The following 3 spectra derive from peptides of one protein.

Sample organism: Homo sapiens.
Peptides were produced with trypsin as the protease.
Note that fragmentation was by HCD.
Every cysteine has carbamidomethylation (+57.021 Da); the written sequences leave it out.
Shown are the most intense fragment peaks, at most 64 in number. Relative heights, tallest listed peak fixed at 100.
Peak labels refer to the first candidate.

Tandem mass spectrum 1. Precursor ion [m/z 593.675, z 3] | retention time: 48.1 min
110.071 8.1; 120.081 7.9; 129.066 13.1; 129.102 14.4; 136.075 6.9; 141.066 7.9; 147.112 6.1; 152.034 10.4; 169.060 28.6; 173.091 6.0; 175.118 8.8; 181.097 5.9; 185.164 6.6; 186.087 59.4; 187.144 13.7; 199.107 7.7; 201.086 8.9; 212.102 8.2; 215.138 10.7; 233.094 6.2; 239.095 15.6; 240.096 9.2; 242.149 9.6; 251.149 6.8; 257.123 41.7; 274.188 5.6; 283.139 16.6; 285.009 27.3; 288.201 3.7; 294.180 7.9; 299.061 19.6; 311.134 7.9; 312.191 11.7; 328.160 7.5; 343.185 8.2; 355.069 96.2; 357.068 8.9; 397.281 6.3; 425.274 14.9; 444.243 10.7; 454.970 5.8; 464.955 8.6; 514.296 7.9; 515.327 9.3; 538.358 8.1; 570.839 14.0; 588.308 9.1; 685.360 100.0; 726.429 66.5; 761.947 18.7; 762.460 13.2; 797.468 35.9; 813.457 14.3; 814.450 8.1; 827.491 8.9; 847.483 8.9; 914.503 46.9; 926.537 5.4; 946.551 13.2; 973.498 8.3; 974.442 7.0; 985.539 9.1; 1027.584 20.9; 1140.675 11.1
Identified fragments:
129.066  int GA
169.060  b2-17
173.091  int AT
175.118  y1
181.097  int PT-18
186.087  b2
187.144  int TI-28
199.107  int PT
215.138  int TI
240.096  b3-17
257.123  b3
294.180  int PTI-18
311.134  b4-17
312.191  int PTI
328.160  b4
343.185  y7^2
425.274  int PTIL
514.296  y10^2
538.358  int PTILL
570.839  y11^2
588.308  y6
685.360  y7
726.429  y14^2
761.947  y15^2
797.468  y16^2
813.457  y8
914.503  y9
1027.584  y10
1140.675  y11
Ranking:
1. GQAAPTILLTKPPGATSR (99%)

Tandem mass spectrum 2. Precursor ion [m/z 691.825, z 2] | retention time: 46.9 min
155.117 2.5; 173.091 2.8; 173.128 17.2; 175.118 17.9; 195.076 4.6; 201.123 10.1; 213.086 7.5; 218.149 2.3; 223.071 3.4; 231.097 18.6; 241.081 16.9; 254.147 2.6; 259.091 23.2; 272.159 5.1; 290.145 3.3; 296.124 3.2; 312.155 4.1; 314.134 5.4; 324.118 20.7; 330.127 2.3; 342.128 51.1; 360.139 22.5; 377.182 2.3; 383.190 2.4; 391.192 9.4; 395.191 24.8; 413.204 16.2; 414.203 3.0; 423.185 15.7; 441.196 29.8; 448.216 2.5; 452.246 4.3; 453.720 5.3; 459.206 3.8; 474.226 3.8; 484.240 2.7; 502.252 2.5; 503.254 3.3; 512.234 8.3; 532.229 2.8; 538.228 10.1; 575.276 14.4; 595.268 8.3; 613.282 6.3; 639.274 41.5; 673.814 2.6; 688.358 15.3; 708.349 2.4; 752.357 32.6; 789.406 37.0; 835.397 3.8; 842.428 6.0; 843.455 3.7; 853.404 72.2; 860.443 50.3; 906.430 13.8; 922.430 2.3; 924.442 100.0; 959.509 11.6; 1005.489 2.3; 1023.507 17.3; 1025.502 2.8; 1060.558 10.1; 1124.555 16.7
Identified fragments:
173.091  int AT
173.128  int TV-28
175.118  y1
201.123  int TV
231.097  a2
241.081  b2-18
254.147  int TVA-18
259.091  b2
272.159  int TVA
290.145  y2
342.128  b3-18
360.139  b3
391.192  y3
441.196  b4-18
453.720  y8-18^2
459.206  b4
474.226  y4-64
503.254  y9-18^2
512.234  b5-18
538.228  y4
575.276  y5-64
613.282  b6-18
639.274  y5
688.358  y6-64
752.357  y6
789.406  y7-64
835.397  y7-18
853.404  y7
860.443  y8-64
906.430  y8-18
924.442  y8
959.509  y9-64
1023.507  y9
1060.558  y10-64
1124.555  y10
Ranking:
1. EETVATLTM[Oxidation]TDR (99%)

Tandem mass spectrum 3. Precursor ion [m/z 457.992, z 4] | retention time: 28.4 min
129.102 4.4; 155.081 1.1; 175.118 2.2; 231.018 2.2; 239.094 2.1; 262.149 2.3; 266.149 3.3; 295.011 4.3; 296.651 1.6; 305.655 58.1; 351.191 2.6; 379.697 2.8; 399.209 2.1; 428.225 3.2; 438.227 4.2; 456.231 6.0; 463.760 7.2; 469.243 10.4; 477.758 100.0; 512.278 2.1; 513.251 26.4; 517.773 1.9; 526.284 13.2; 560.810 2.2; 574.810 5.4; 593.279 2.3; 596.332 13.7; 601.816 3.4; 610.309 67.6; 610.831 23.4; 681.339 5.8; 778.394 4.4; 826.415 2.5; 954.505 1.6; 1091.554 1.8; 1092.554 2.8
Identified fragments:
155.081  int PG
175.118  y1
262.149  y2
266.149  int PPA
296.651  y6-18^2
305.655  y6^2
351.191  b11^3
379.697  b8^2
399.209  y3
428.225  b5
438.227  y9^2
456.231  y4
469.243  b10-17^2
477.758  b10^2
513.251  y5
517.773  b11-17^2
526.284  b11^2
574.810  b12^2
593.279  y6-17
601.816  b13-17^2
610.309  y6
681.339  y7
778.394  y8
954.505  b10
Ranking:
1. KGAGNSSRPVPPAPGGHSR (99%)

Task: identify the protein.
Transmembrane protein 108 (TMEM108, Q6UXF1).

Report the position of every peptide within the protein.
GQAAPTILLTKPPGATSR (135-152), KGAGNSSRPVPPAPGGHSR (174-192), EETVATLTMTDR (402-413).

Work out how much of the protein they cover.
covered=49; length=575 residues; coverage=9%